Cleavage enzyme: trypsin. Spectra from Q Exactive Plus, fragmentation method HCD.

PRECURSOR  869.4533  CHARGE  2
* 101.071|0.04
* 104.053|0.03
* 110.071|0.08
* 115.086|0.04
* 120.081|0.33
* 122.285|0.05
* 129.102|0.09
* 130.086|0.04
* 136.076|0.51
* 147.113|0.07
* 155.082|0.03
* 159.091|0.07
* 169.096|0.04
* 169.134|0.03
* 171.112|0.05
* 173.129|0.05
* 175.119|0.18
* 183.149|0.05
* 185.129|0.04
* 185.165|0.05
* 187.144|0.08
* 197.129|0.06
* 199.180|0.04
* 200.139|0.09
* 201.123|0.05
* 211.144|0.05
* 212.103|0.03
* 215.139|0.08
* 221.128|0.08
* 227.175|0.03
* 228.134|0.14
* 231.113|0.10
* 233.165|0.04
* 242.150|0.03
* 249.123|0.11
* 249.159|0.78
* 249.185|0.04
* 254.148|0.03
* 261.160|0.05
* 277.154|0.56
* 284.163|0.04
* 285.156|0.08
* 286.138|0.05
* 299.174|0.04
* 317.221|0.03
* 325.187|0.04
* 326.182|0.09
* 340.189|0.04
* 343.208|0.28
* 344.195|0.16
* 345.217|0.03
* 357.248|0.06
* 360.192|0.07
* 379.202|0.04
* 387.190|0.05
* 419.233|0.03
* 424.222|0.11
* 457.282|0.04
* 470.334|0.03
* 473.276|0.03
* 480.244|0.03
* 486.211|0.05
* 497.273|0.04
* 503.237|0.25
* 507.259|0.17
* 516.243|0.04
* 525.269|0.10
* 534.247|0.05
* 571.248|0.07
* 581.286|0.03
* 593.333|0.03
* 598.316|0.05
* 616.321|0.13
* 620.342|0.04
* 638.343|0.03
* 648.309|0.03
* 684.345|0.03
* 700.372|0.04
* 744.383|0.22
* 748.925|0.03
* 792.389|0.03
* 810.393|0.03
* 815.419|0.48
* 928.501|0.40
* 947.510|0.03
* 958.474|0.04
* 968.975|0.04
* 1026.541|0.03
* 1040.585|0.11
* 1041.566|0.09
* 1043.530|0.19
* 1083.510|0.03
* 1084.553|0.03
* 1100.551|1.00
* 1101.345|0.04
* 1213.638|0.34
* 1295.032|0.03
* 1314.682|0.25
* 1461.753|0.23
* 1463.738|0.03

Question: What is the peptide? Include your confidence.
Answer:
1. YIFTLGDIAQLC[+57.0215]PAR (99%)

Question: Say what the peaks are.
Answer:
| m/z | ion |
|---|---|
| 101.071 | imm. Q |
| 120.081 | imm. F |
| 136.076 | imm. Y |
| 169.096 | int. PA |
| 171.112 | int. LG |
| 175.119 | y1 |
| 185.129 | int. IA |
| 187.144 | int. TL-CO |
| 197.129 | int. TL-H2O |
| 215.139 | int. TL |
| 221.128 | int. FT-CO |
| 231.113 | int. FT-H2O |
| 233.165 | int. IF-CO |
| 242.150 | int. QL |
| 249.123 | int. FT |
| 249.159 | a2 |
| 261.160 | int. IF |
| 277.154 | b2 |
| 286.138 | int. LGD |
| 326.182 | y3-NH3 |
| 343.208 | y3 |
| 387.190 | int. TLGD |
| 424.222 | b3 |
| 486.211 | y4-NH3 |
| 497.273 | a4 |
| 503.237 | y4 |
| 507.259 | b4-H2O |
| 525.269 | b4 |
| 598.316 | y11-H2O 2+ |
| 616.321 | y5 |
| 620.342 | b5-H2O |
| 744.383 | y6 |
| 792.389 | b7-H2O |
| 810.393 | b7 |
| 815.419 | y7 |
| 928.501 | y8 |
| 1043.530 | y9 |
| 1083.510 | y10-NH3 |
| 1100.551 | y10 |
| 1213.638 | y11 |
| 1314.682 | y12 |
| 1461.753 | y13 |

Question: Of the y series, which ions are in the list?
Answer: y1, y3, y4, y5, y6, y7, y8, y9, y10, y11, y12 and y13.

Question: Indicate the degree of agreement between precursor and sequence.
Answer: Error 0.0 ppm vs. calculated m/z 869.4533.

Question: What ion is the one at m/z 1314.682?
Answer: What appears at m/z 1314.682 is y12, namely the last 12 residues (TLGDIAQLCPAR), charge 1+.